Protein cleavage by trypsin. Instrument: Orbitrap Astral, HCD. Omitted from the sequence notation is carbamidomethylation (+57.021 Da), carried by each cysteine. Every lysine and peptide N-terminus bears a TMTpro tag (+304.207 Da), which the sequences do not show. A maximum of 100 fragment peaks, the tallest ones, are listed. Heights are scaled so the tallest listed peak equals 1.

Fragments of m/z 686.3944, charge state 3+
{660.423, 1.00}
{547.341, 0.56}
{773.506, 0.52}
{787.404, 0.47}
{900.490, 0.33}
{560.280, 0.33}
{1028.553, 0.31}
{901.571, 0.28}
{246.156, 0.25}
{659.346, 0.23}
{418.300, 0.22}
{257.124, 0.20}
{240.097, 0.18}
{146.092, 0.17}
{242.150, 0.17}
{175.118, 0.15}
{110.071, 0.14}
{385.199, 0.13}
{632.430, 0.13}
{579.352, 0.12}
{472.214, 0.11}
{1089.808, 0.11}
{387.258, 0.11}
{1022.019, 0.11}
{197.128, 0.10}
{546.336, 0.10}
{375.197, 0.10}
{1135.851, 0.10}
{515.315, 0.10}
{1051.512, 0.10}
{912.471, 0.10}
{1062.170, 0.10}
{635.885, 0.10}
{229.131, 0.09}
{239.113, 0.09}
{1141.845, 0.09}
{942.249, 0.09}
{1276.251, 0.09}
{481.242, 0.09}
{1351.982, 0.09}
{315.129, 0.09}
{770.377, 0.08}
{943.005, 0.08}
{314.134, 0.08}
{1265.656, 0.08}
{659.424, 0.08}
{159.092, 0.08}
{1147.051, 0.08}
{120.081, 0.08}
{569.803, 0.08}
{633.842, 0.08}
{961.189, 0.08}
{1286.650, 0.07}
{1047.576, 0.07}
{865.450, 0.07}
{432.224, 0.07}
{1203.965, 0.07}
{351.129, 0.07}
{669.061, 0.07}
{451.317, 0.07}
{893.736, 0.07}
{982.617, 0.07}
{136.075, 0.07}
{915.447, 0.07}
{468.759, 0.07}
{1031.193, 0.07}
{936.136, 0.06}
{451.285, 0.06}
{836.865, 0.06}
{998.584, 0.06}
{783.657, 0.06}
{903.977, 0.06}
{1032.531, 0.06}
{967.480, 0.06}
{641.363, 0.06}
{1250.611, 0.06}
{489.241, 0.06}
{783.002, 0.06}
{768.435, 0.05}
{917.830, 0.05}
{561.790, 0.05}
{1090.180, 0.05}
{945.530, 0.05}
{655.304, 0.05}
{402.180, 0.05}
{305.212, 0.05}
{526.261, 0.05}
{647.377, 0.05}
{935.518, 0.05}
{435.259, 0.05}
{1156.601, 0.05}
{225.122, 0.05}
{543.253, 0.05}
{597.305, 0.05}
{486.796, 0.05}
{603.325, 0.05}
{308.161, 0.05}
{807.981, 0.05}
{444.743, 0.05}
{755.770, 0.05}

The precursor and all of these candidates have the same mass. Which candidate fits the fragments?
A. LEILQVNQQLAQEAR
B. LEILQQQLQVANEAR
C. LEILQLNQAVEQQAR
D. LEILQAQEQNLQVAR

B (LEILQQQLQVANEAR). The matched b and y ions number 9 for A, 15 for B, 8 for C and 8 for D.

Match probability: 99%
Matched peaks: y1+ 175.118; y2-NH3+ 229.131; int(LQ) 242.150; y2+ 246.156; int(QQ) 257.124; intact tag 305.212; int(ANE) 315.129; y3+ 375.197; y7-H2O++ 385.199; b1+ 418.300; y4-NH3+ 472.214; y4+ 489.241; y5-NH3+ 543.253; b2+ 547.341; y5+ 560.280; y10-H2O++ 569.803; a3+ 632.430; y6+ 659.346; b3+ 660.423; y7-NH3+ 770.377; b4+ 773.506; y7+ 787.404; y8+ 900.490; b5+ 901.571; y9+ 1028.553; y10+ 1156.601